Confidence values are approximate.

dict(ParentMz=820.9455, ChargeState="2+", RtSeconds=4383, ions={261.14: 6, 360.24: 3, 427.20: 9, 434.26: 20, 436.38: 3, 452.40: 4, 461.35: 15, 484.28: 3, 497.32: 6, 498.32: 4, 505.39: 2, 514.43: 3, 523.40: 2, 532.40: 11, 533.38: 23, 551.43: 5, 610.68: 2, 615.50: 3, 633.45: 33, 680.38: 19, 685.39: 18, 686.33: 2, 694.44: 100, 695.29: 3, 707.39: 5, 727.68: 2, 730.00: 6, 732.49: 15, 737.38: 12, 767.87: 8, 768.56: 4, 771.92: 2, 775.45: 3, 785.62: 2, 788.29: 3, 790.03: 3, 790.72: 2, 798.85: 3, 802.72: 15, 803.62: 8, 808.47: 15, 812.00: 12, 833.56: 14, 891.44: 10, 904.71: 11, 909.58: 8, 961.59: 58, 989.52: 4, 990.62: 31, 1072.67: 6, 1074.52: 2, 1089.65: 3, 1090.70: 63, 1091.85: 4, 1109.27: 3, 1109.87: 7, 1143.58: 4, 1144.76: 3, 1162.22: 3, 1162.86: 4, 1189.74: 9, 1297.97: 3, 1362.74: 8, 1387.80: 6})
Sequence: (+26.02)-VGAPTVEGATVTATVNK - very likely
PTMs: an acetaldehyde adduct on the N-terminus
Calculated monoisotopic mass: 1639.8781 Da
Error: -1.0 ppm
Protein: Large ribosomal subunit protein bL21 (rplU, A6QHI9)
Order not shown by the fragments: V1-G2, P4-T5, N16-K17
Identified fragments: 261.14 y2+, 360.24 y3+, 434.26 b5-H2O+, 452.40 b5+, 461.35 y4+, 514.43 y5-H2O+, 523.40 a6+, 532.40 y5+, 533.38 b6-H2O+, 551.43 b6+, 615.50 y6-H2O+, 633.45 y6+, 680.38 b7+, 685.39 y14-H2O++, 694.44 y14++, 730.00 y15++, 732.49 y7+, 737.38 b8+, 808.47 b9+, 812.00 prec-H2O++, 833.56 y8+, 891.44 b10-H2O+, 904.71 y9+, 909.58 b10+, 961.59 y10+, 990.62 b11-H2O+, 1072.67 y11-H2O+, 1090.70 y11+, 1091.85 y11+ M+1, 1189.74 y12+, 1362.74 b15-H2O+, 1387.80 y14+

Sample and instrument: organism=Staphylococcus aureus subsp. aureus str. Newman. Protein cleavage by trypsin. These are CID spectra. Fragments were measured at unit resolution, so match them within 0.5 m/z.